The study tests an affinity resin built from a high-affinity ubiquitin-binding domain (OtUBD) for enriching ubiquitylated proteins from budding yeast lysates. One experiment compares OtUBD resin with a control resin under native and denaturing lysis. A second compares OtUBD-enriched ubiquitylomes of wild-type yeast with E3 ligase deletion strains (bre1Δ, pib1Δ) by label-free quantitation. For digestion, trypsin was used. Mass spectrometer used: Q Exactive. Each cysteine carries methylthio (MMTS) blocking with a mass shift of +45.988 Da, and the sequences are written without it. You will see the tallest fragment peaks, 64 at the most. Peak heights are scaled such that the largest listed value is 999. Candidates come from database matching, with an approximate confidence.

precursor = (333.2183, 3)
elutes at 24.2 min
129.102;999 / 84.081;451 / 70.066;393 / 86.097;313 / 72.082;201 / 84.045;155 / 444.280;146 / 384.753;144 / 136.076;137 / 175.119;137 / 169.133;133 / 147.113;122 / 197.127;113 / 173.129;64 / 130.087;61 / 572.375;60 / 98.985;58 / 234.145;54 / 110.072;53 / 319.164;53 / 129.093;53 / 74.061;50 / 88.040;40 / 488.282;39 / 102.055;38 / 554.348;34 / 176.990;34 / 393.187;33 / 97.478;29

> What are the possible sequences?
1) TKPVKPLSK (very strong)

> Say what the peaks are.
ion	m/z
y1	147.113
y1++	74.061
y2	234.145
y4	444.280
y5	572.375
y7++	384.753
y1-H2O	129.102
y1-NH3	130.087
imm(P)	70.066
imm(V)	72.082
imm(K-NH3)	84.081
imm(L/I)	86.097

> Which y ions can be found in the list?
y1, y2, y4, y5 and y7.

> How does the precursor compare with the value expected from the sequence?
Theory gives m/z 333.2183; the error is then -0.1 ppm.

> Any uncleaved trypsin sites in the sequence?
No missed cleavages.